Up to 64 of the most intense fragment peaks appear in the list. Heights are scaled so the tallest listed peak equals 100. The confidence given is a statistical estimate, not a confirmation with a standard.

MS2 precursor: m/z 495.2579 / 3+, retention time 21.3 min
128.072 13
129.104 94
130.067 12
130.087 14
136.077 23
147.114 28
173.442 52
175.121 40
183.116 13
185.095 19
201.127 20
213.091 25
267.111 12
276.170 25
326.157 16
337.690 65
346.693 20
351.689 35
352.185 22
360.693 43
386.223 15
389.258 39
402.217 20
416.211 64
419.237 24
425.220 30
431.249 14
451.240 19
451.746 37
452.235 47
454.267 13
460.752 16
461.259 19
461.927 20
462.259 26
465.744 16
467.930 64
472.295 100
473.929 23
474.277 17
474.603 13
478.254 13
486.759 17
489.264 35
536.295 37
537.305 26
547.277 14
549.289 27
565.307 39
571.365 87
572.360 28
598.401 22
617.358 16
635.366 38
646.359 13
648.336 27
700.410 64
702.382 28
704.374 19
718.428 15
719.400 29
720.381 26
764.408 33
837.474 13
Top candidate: (+26.02)-EGEKIHEVM(+15.99)ITR 85%; alternatively none of these 15%
Modifications: an acetaldehyde adduct on the N-terminus and oxidation on M9 | Monoisotopic mass: 1482.7501 Da | Mass error: +1.2 ppm | Explained intensity: 46% | Cleavages seen: 8 of 11 | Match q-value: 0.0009 | From protein: UDP-N-acetylglucosamine 4,6-dehydratase (pseB, D5RFG3) | Species: Fusobacterium nucleatum | Residues the ladder does not order: E1-G2, E3-I5
Ion assignments: a1+ at 128.072; y1+ at 175.121; a2+ at 185.095; b2+ at 213.091; y2+ at 276.170; b6-H2O++ at 351.689; b6++ at 360.693; y3+ at 389.258; b7-H2O++ at 416.211; y7-CH4SO++ at 419.237; b7++ at 425.220; y7++ at 451.240; b8-H2O++ at 465.744; y4-CH4SO+ at 472.295; precursor-H2O+++ at 489.264; y4+ at 536.295; b5-H2O+ at 565.307; y5-CH4SO+ at 571.365; y5-H2O+ at 617.358; y5+ at 635.366; y6-CH4SO+ at 700.410; b6+ at 720.381; y6+ at 764.408; y7-CH4SO+ at 837.474

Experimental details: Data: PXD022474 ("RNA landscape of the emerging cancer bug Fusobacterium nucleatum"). Species sampled: Fusobacterium nucleatum subsp. nucleatum ATCC 23726. The sample: strain: ATCC 23726. Protease used: trypsin. MS/MS on Orbitrap Fusion, fragmentation by HCD.